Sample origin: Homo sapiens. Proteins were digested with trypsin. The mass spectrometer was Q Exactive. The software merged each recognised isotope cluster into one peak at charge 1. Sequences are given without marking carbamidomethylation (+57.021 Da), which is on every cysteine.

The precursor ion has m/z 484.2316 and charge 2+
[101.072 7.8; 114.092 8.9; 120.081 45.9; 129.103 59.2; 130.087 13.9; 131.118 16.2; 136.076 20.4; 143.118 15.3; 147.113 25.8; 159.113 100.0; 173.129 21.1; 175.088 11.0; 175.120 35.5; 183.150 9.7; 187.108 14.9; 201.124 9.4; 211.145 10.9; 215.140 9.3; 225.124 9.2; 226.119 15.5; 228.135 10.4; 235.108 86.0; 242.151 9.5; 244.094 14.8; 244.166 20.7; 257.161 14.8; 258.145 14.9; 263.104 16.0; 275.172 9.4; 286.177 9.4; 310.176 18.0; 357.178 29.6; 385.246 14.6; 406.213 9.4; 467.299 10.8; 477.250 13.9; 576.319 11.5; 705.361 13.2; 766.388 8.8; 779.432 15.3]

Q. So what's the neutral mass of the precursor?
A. Result 966.449 Da; calc: (m/z − 1.00728) × 2.

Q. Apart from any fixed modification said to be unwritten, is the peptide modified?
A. No modifications to list.

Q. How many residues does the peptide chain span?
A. The peptide is 8 residues long.

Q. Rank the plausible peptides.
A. DFEVAMQK [almost certain]

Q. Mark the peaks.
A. 235.108 [a2], 129.103 [y1-H2O], 120.081 [imm F], 147.113 [y1], 263.104 [b2], 258.145 [y2-NH3], 257.161 [y2-H2O], 477.250 [y4], 130.087 [y1-NH3], 705.361 [y6], 576.319 [y5], 406.213 [y3], 275.172 [y2], 101.072 [imm Q]

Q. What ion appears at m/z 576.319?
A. m/z 576.319 corresponds to y5, i.e. the last 5 residues (VAMQK), charge 1+.

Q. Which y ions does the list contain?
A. y1, y2, y3, y4, y5 and y6.

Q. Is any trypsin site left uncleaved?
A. No missed sites.